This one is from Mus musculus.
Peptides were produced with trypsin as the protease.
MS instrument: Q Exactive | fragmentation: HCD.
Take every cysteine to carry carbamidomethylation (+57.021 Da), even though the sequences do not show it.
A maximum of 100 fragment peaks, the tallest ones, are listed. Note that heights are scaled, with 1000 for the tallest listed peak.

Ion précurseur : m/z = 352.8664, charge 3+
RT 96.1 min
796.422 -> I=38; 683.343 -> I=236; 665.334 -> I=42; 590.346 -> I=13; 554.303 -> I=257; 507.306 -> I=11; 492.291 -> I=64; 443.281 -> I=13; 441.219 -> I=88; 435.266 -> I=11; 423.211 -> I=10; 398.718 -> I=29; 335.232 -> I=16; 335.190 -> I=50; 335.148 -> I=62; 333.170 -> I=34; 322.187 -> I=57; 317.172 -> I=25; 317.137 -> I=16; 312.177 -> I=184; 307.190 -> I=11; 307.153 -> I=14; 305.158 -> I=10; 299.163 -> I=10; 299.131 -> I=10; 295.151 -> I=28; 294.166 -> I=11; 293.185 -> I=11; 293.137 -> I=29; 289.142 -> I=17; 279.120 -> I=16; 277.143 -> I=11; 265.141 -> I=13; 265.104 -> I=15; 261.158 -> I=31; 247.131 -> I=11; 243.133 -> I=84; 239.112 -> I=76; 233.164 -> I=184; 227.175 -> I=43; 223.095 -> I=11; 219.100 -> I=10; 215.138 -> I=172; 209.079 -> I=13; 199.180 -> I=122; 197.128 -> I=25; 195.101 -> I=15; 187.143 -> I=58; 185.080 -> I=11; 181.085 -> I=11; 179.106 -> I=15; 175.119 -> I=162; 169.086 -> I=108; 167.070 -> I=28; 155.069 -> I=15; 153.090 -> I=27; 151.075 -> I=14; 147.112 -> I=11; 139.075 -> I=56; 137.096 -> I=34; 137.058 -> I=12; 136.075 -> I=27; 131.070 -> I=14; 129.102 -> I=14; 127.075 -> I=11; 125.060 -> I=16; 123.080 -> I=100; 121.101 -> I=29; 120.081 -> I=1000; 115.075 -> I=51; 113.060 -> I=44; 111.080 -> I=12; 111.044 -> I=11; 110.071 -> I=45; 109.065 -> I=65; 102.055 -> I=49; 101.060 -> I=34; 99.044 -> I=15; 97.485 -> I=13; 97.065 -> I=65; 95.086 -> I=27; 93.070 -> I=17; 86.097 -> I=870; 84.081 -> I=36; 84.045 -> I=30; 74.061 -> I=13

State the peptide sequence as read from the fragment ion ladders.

Precursor at m/z 352.8664 and 3+, hence neutral mass 1055.577 Da.

We read the y series from the C-terminus, starting from water plus a proton (19.018):
y1 175.119: +156.101 = R
y2 312.177: +137.058 = H
y3 441.219: +129.042 = E
y4 554.303: +113.084 = L/I
y5 683.343: +129.040 = E
y6 796.422: +113.079 = L/I
Going from the last y ion to the whole peptide (MH+): 260.16 = a gap that may be F + L/I (this step gives no order)

Sequence with mass gaps: <260.16>LELEHR. L is written for L/I.

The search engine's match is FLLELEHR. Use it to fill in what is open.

- FL: calculated 260.152, observed 260.16
Total: 1055.576 Da calculated, 1055.577 Da from the precursor.

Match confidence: near certain
Identified fragments: [(84.05, "Imm-E-H2O"), (86.10, "Imm-L/I"), (102.06, "Imm-E"), (110.07, "Imm-H"), (120.08, "Imm-F"), (175.12, "y_1"), (199.18, "int LL-CO"), (215.14, "int LE-CO"), (227.18, "int LL"), (233.16, "a_2"), (243.13, "int LE"), (261.16, "b_2"), (294.17, "y_2-H2O"), (295.15, "y_2-NH3"), (312.18, "y_2"), (333.17, "y_5-H2O²⁺"), (398.72, "y_6²⁺"), (423.21, "y_3-H2O"), (441.22, "y_3"), (554.30, "y_4"), (665.33, "y_5-H2O"), (683.34, "y_5"), (796.42, "y_6")]